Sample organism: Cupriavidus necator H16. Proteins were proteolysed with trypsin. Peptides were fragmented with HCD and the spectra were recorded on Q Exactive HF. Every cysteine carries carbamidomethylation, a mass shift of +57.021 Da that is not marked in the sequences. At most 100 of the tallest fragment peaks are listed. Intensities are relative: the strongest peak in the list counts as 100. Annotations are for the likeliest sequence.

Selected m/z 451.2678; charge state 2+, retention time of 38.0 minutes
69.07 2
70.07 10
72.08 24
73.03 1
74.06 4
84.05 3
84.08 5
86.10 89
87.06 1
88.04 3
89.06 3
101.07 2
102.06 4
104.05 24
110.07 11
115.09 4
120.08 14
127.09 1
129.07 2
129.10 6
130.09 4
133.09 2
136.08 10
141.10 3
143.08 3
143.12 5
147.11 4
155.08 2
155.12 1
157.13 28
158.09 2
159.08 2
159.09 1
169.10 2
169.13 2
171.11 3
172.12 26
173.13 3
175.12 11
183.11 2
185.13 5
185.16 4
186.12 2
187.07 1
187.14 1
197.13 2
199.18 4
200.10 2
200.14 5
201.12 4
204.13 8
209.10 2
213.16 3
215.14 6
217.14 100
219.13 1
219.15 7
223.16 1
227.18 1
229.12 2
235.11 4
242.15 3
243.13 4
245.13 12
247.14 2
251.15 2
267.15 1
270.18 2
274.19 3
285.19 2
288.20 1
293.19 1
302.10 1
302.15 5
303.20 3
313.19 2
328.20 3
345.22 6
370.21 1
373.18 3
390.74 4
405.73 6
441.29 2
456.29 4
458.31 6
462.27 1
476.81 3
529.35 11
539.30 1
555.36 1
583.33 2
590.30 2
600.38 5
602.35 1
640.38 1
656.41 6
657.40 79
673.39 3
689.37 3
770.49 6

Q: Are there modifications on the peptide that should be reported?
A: No modifications to list.

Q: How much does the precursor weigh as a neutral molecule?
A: The expression (m/z − 1.00728) × 2 evaluates to 900.521 Da.

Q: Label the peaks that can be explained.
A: 86.10 is L/I immonium, 101.07 is internal GA-CO, 104.05 is M immonium, 115.09 is internal AA-CO, 129.07 is internal GA, 143.08 is internal AA, 143.12 is internal IG-CO, 157.13 is internal AI-CO, 158.09 is y1-NH3, 171.11 is internal IG, 175.12 is y1, 185.13 is internal AI, 200.10 is internal GAA, 217.14 is a2, 242.15 is internal IGA, 245.13 is b2, 288.20 is y2, 302.15 is b3, 313.19 is internal IGAA, 328.20 is y3-NH3, 345.22 is y3, 441.29 is y4-NH3, 458.31 is y4, 529.35 is y5, 539.30 is b6-H2O, 600.38 is y6, 640.38 is y7-NH3, 657.40 is y7, 770.49 is y8

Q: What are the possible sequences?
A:
1. MIGAAIGIR (very strong, 99%)

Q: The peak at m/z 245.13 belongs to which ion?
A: Assignment for m/z 245.13: b2, i.e. the first 2 residues (MI), charge 1+.

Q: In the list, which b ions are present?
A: b2 and b3.

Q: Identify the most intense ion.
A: Peak m/z 217.14 -> a2: the first 2 residues (MI), charge 1+, minus CO.

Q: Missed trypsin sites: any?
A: There are none.